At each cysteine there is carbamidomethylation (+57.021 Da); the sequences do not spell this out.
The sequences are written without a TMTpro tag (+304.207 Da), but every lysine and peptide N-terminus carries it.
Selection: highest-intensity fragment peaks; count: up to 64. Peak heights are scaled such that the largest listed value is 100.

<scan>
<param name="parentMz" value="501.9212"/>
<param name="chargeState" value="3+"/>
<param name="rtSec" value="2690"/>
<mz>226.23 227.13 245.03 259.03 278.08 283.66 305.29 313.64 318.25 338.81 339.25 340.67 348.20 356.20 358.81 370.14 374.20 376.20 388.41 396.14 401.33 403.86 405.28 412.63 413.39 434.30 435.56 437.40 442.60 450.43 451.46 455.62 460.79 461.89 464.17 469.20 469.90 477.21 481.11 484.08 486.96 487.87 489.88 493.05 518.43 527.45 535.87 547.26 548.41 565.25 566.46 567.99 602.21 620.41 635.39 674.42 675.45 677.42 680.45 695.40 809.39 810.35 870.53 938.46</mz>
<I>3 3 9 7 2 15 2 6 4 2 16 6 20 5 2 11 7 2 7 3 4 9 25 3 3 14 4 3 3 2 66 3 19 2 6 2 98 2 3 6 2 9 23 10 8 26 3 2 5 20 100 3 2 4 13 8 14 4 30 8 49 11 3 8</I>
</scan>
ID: EMDEEDK
Posterior probability: 0.99
Calculated mass: 1502.7420 Da; Error: -0.1 ppm; Share of listed intensity explained: 66%; Cleavages seen: 6 of 6
Peak identities: 348.20 y3 2+, 403.86 y4-H2O 2+, 405.28 b4 2+, 434.30 b1, 451.46 y1, 460.79 b5-H2O 2+, 469.90 b5 2+, 527.45 b6 2+, 535.87 y6 2+, 565.25 b2, 566.46 y2, 677.42 y3-H2O, 680.45 b3, 695.40 y3, 809.39 b4, 810.35 b4 isotope, 938.46 b5

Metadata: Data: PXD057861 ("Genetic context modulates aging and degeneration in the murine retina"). The biological source of the sample is Mus musculus. The sample: material: retina; mixed conditions: nine mouse strains at 4, 12 and 18 months, both sexes, plus pooled carrier channel. Proteolysis was carried out with trypsin. Acquired on Orbitrap Eclipse with CID. Low-resolution MS/MS; allow 0.5 m/z on fragment masses.